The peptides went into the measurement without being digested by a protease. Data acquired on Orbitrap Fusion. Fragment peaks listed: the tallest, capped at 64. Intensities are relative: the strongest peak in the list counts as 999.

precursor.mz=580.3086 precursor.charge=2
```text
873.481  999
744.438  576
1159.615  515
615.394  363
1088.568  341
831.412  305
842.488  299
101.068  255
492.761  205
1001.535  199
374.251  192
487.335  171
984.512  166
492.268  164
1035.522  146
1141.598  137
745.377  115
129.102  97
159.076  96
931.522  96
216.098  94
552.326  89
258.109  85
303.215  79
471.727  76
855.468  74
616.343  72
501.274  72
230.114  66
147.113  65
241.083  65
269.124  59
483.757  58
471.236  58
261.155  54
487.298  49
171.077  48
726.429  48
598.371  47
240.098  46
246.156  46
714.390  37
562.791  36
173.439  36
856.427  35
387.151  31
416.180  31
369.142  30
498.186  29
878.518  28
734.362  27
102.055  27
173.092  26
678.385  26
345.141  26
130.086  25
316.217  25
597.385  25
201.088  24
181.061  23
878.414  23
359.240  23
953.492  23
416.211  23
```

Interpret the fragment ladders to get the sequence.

The 2+ precursor ion, m/z 580.3086, has neutral mass 1158.603 Da.

y series from the C-terminal end, starting value H2O + H+ (19.018):
y1 147.113: +128.095 = K
y2 303.215: +156.102 = R
y3 374.251: +71.036 = A
y4 487.335: +113.084 = L/I
y5 615.394: +128.059 = Q
y6 744.438: +129.044 = E
y7 873.481: +129.043 = E
y8 1001.535: +128.054 = Q
y9 1088.568: +87.033 = S
Remainder from the last y ion to MH+: 71.04 = A

b ladder, starting at 1.007 for a proton, read from the N-terminus:
b2 159.076: +158.069 = possibly A + S, or G + T (order not shown)
b4 416.180: +257.104 = possibly A + W, or E + Q (order not shown)

Peptide match ASQEEQIARK; calc. mass 1158.599 Da. These steps cannot tell L from I.

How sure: almost certain
Ion assignments:
* 102.06 = immonium E
* 129.10 = y1-H2O
* 130.09 = y1-NH3
* 147.11 = y1
* 159.08 = b2
* 216.10 = internal-SQ
* 230.11 = internal-QE-CO
* 240.10 = internal-QE-H2O
* 258.11 = internal-QE
* 269.12 = b3-H2O
* 303.22 = y2
* 345.14 = internal-SQE
* 369.14 = internal-QEE-H2O
* 374.25 = y3
* 387.15 = internal-QEE
* 416.18 = b4
* 487.34 = y4
* 492.27 = y8-H2O²⁺
* 492.76 = y8-NH3²⁺
* 501.27 = y8²⁺
* 598.37 = y5-NH3
* 615.39 = y5
* 726.43 = y6-H2O
* 744.44 = y6
* 855.47 = y7-H2O
* 873.48 = y7
* 984.51 = y8-NH3
* 1001.54 = y8
* 1088.57 = y9